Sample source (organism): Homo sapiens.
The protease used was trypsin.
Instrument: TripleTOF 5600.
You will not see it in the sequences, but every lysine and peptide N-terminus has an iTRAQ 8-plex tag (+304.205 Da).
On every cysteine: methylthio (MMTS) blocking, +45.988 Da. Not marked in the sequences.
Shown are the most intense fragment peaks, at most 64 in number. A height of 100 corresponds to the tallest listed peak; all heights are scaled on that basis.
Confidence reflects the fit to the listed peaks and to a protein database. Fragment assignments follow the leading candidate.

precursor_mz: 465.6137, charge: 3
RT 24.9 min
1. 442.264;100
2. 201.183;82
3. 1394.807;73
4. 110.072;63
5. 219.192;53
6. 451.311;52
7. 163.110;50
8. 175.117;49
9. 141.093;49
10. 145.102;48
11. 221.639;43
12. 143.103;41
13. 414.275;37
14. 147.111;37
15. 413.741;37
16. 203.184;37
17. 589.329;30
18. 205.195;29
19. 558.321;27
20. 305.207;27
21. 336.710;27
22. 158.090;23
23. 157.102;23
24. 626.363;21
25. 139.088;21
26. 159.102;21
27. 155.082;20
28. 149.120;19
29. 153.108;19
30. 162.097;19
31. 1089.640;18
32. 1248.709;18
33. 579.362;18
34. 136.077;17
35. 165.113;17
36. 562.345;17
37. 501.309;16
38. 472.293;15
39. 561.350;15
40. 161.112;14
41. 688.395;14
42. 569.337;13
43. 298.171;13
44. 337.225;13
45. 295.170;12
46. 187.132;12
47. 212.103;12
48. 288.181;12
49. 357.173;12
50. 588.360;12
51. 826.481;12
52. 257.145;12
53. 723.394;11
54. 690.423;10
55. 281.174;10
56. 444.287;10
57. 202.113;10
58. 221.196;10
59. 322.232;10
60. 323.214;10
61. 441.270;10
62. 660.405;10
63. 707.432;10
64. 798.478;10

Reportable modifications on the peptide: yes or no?
No modification to report.

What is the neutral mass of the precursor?
Applying (m/z − 1.00728) × 3 yields 1393.819 Da.

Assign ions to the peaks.
y1-NH3 = 158.090 | y1 = 175.117 | b3^2+ = 288.181 | b4^2+ = 336.710 | b6^2+ = 413.741 | y4 = 472.293 | b2-NH3 = 501.309 | b3-NH3 = 558.321 | y5 = 569.337 | y6 = 626.363 | b6 = 826.481 | parent = 1394.807

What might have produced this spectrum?
1) RGGPPGPPISR	0.99

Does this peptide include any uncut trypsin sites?
It contains 1, located after R1.

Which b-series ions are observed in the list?
b3, b4 and b6.

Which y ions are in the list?
y1, y4, y5 and y6.